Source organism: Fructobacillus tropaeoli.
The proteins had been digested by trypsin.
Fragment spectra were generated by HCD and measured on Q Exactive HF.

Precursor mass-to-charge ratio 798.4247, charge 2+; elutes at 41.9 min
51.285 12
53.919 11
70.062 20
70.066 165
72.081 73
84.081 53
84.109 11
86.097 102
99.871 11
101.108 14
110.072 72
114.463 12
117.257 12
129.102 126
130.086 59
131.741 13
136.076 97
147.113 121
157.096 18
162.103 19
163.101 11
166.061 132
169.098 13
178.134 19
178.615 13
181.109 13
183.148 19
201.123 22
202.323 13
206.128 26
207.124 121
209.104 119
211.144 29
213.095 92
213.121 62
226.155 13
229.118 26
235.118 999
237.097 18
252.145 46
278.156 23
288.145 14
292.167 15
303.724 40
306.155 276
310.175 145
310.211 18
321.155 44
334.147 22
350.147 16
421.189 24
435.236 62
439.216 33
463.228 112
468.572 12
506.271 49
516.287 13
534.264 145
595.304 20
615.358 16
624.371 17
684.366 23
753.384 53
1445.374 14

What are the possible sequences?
{"LDPHAPIVGTGVEYK": "99%"}

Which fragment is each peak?
306.155 → internal PHA
70.066 → imm P
534.264 → b5
310.175 → y2
129.102 → y1-H2O
147.113 → y1
463.228 → b4
86.097 → imm L/I
136.076 → imm Y
72.081 → imm V
110.072 → imm H
435.236 → a4
130.086 → y1-NH3
753.384 → y7
84.081 → imm K-NH3
506.271 → a5
439.216 → y3
229.118 → b2
684.366 → y13^2
201.123 → a2
595.304 → y5
310.211 → internal PIV
350.147 → internal DPH
615.358 → internal PHAPIV
101.108 → imm K
516.287 → internal PHAPI

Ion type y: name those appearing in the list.
y1, y2, y3, y5, y7 and y13.

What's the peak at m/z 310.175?
mz=310.175; ion=y2; description=the last 2 residues (YK), charge 1+